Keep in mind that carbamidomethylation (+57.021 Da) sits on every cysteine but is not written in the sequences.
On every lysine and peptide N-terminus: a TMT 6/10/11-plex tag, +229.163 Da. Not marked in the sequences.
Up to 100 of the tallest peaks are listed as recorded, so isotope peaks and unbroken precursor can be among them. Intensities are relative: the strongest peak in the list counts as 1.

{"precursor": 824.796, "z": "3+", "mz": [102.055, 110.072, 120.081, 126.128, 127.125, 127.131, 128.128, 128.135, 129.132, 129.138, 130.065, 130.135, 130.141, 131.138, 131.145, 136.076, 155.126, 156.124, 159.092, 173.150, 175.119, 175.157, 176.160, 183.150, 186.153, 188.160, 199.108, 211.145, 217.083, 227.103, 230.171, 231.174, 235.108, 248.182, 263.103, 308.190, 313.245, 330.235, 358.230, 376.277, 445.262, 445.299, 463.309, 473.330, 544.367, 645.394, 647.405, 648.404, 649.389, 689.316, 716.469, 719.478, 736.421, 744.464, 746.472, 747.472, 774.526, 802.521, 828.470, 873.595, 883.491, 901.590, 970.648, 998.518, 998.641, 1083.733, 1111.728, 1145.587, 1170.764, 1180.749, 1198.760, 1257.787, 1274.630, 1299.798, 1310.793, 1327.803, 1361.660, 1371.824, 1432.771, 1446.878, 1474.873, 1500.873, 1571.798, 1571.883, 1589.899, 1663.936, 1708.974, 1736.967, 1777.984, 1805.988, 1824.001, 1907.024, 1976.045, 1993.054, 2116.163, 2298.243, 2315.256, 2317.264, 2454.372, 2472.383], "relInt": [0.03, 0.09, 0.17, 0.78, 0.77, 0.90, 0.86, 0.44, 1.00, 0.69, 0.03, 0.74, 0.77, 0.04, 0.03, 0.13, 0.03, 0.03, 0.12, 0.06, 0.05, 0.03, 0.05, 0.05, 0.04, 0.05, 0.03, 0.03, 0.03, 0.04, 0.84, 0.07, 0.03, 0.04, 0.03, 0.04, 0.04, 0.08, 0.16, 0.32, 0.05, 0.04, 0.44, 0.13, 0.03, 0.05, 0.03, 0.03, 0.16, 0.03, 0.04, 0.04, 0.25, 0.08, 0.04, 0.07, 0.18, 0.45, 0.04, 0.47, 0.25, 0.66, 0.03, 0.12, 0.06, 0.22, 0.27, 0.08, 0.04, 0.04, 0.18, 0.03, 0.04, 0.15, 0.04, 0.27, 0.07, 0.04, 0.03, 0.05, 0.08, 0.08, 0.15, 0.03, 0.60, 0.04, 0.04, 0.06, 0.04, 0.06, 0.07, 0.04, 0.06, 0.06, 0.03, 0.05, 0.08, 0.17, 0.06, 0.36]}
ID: QSKVPLSEFDFSWSK (99%)
Formula: C107[13C]12H181N22[15N]3O31
Calculated monoisotopic mass: 2471.3669 Da
Intensity explained: 87%
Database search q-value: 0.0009
Species: Homo sapiens
Measured neutral mass: 2471.366 Da
Fragment annotation: y1 = 376.277, y2 = 463.309, y3 = 649.389, y4 = 736.421, y5 = 883.491, y6 = 998.518, y7 = 1145.587, y8 = 1274.630, y9 = 1361.660, y11 = 1571.798, b1 = 358.230, b2 = 445.262, b3 = 802.521, b4 = 901.590, b5 = 998.641, b6 = 1111.728, b7 = 1198.760, b8 = 1327.803, b9 = 1474.873, b10 = 1589.899, b11 = 1736.967, b12 = 1824.001, y2-18 = 445.299, b7-18 = 1180.749, b10-18 = 1571.883, b12-18 = 1805.988, b13-17 = 1993.054, a1 = 330.235, a3 = 774.526, a4 = 873.595, a5 = 970.648, a6 = 1083.733, a7 = 1170.764, a9 = 1446.878, a11 = 1708.974, precursor = 2472.383, internal PL-28 = 183.150, internal PL = 211.145, internal SE = 217.083, internal FS = 235.108, internal FD = 263.103, internal SKV = 544.367, internal PLSEFD = 689.316, imm(E) = 102.055, imm(F) = 120.081, imm(W) = 159.092, cleaved tag = 230.171, reporter ion = 126.128, reporter ion = 127.125, reporter ion = 127.131, reporter ion = 128.128, reporter ion = 128.135, reporter ion = 129.132, reporter ion = 129.138, reporter ion = 130.135, reporter ion = 130.141, reporter ion = 131.138, reporter ion = 131.145, cleaved tag 13C = 231.174

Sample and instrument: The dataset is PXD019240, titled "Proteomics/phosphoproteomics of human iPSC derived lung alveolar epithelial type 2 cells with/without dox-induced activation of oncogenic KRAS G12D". Sample organism: Homo sapiens. The sample: strain: iPSC line with NKX2-1 GFP and SFTPC tdTomato reporters; material: iPSC-derived alveolar epithelial type 2 cells; genotype: doxycycline-inducible KRAS G12D in AAVS1; extract: whole proteome; tmt mix: doxycycline vs vehicle. Digestion was done with trypsin. The experiment used Q Exactive HF-X as its mass spectrometer. Processing: isotope clusters collapsed and converted to charge 1; other peaks left as measured.